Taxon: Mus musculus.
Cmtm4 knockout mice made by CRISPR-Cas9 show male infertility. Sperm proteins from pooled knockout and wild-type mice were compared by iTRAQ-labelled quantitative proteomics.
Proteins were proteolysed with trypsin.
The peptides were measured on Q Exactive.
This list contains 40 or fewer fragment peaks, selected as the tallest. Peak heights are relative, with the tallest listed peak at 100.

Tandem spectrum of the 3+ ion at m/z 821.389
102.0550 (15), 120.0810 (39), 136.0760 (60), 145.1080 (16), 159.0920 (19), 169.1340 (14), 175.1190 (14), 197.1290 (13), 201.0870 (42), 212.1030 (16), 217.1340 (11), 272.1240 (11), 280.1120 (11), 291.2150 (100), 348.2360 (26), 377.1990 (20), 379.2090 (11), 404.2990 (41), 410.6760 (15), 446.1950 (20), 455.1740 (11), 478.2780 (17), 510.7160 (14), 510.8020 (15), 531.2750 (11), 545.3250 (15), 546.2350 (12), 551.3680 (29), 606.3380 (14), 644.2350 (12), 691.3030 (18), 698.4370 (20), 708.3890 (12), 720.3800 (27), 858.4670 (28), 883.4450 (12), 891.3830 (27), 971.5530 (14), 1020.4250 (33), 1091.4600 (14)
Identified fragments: 291.22 = y1, 201.09 = int. EA, 404.30 = y2, 120.08 = imm(F), 1020.43 = b8, 551.37 = y3, 858.47 = y5, 891.38 = b7, 698.44 = y4, 377.20 = b2, 691.30 = b5, 145.11 = whole tag, 102.06 = imm(E), 1091.46 = b9, 971.55 = y6, 644.24 = int. PGC(cam)EAE, 272.12 = int. AEA, 455.17 = int. C(cam)FF, 531.28 = b4
Peptide candidates:
* (itraq4)-MTPGC(cam)EAEAEAEALC(cam)FFIK(itraq4) (confidence 99%)
Calculated mass: 2461.1571 Da; Intensity explained: 58%; Cleavages seen: 12 of 18; Neutral mass: 2461.145 Da; Order taken from the database: M1-T2, P3-G4, E6-A7, E10-A13